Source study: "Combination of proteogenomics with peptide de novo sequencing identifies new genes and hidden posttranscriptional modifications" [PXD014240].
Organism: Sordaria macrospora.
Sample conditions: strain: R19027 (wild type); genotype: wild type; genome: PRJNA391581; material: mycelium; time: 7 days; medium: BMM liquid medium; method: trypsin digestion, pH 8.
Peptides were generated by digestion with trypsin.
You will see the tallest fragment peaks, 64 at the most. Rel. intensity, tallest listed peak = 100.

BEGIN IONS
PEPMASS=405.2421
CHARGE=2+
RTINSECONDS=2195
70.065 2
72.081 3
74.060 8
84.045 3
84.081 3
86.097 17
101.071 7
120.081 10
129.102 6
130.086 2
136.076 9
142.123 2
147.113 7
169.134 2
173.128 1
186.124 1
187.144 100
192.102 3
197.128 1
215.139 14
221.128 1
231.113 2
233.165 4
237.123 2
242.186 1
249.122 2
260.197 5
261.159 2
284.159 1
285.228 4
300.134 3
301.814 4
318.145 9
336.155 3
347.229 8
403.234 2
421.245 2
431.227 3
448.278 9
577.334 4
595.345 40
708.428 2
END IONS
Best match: TLFTSLK [0.99]
Modifications: none
Elemental formula: C38H64N8O11
Theoretical neutral mass: 808.4695 Da
Precursor mass error: +0.2 ppm
Explained intensity: 83%
Cleavages seen: 6 of 6
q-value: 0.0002
From protein: Transcription elongation factor (SMACR_05797, A0A8S8ZIT1)
Residues: 190-196
Species: Sordaria macrospora
Residues the ladder does not order: none
Annotated peaks: a1+ 74.060; imm(K-NH3) 84.081; imm(L/I) 86.097; imm(F) 120.081; y1-H2O+ 129.102; y1-NH3+ 130.086; y1+ 147.113; a2+ 187.144; b2-H2O+ 197.128; b2+ 215.139; int. FT-CO 221.128; int. FT-H2O 231.113; int. LF-CO 233.165; y2-H2O+ 242.186; int. FT 249.122; y2+ 260.197; int. LF 261.159; int. FTS-H2O 318.145; int. FTS 336.155; y3+ 347.229; y4+ 448.278; y5-H2O+ 577.334; y5+ 595.345; y6+ 708.428